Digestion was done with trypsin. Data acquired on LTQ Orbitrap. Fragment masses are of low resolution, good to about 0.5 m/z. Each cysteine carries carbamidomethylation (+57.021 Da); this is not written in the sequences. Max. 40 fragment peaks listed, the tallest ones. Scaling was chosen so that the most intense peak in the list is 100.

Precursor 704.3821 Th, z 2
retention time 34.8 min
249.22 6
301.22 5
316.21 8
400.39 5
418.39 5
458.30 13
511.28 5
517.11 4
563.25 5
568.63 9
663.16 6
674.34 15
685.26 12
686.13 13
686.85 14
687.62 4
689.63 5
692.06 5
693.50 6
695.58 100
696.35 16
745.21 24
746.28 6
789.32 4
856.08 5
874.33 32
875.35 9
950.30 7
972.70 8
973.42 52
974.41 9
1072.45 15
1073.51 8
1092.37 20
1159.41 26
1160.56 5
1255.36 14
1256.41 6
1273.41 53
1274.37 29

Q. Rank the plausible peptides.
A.
  K[Label:13C(6)]NSVVEASEAAYK[Label:13C(6)] - 99%

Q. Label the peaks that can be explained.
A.
m/z 695.58: p-H2O++
m/z 1273.41: y12
m/z 973.42: y9
m/z 874.33: y8
m/z 1274.37: y12 isotope
m/z 1159.41: y11
m/z 745.21: y7
m/z 1092.37: b11
m/z 674.34: y6
m/z 1072.45: y10
m/z 1255.36: b12
m/z 458.30: y4
m/z 974.41: y9 isotope
m/z 875.35: y8 isotope
m/z 1073.51: y10 isotope
m/z 316.21: y2
m/z 950.30: b9
m/z 249.22: b2
m/z 663.16: b6
m/z 746.28: y7 isotope
m/z 856.08: y8-H2O
m/z 511.28: b10++
m/z 1160.56: y11 isotope
m/z 517.11: b5-NH3

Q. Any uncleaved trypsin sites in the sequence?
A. No, none.

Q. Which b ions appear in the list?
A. b2, b6, b9, b10, b11 and b12.

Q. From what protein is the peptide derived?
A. 14-3-3 protein eta (Ywhah, P68510), residues 143 to 155.